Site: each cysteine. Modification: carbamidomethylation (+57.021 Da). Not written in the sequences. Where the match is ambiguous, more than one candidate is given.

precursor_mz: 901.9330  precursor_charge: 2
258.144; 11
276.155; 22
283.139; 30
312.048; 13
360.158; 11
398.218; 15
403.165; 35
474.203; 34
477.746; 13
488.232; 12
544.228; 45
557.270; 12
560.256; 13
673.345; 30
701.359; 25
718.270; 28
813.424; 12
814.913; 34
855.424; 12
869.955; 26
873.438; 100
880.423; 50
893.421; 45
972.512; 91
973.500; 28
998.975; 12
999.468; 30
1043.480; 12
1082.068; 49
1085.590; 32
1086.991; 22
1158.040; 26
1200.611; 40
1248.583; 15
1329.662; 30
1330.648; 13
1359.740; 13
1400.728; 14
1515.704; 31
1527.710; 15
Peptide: [Carbamyl]-MLDAEDIVGTARPDEK
Confidence: 99%
Formula: C74H123N21O29S
Monoisotopic mass: 1801.8516 Da
Precursor error: -0.1 ppm
Matched intensity: 54%
Bond coverage: 10 of 15
Annotation: 276.155 [y2 +EK], 488.232 [y4 +PD], 873.438 [y8], 972.512 [y9 +V], 1085.590 [y10 +I], 1200.611 [y11 +D], 1329.662 [y12 +E], 1400.728 [y13 +A], 1515.704 [y14 +D], 814.913 [y15^2 +L], 403.165 [b3 +[Carbamyl]-MLD], 474.203 [b4 +A], 718.270 [b6 +ED], 1527.710 [b14], 258.144 [y2-H2O], 855.424 [y8-H2O], 477.746 [y9-H2O^2], 893.421 [parent-NH3^2]

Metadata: Taxon: Homo sapiens. Experimental condition: material: cell lysate tryptic digest; method: 1D RP UHPLC-MS/MS, 600 min gradient. Proteins were proteolysed with trypsin. Note that fragmentation was by HCD.